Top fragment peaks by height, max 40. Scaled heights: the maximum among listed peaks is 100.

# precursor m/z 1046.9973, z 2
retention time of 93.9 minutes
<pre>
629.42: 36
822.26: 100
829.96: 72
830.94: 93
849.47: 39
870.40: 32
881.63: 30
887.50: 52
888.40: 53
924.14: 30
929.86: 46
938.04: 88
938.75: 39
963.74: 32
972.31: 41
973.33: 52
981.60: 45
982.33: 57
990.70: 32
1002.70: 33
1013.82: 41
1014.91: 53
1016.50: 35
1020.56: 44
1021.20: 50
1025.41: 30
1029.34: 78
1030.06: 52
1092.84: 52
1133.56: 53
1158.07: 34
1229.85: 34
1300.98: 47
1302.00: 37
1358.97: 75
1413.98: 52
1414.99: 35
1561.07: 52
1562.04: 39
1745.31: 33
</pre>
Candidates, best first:
1. (+57.02)-YKAISDELDHALNDMTSI, 40%
2. YK(+57.02)AISDELDHALNDMTSI, 20%
Precursor neutral mass: 2091.980 Da
Peak identities, assuming the first: b9 = 1092.84 | y11 = 1229.85 | b11 = 1300.98 | b11 isotope = 1302.00 | y12 = 1358.97 | b12 = 1413.98 | b12 isotope = 1414.99 | y14 = 1561.07 | y14 isotope = 1562.04

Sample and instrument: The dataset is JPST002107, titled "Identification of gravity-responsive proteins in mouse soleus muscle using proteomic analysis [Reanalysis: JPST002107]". The sample material stems from Mus musculus. The sample: strain: C57BL/6J; material: soleus muscle; treatment: hypergravity. Cleavage enzyme: trypsin. Instrument used: LTQ Orbitrap Elite. The fragment scans are low resolution (about ±0.5 m/z).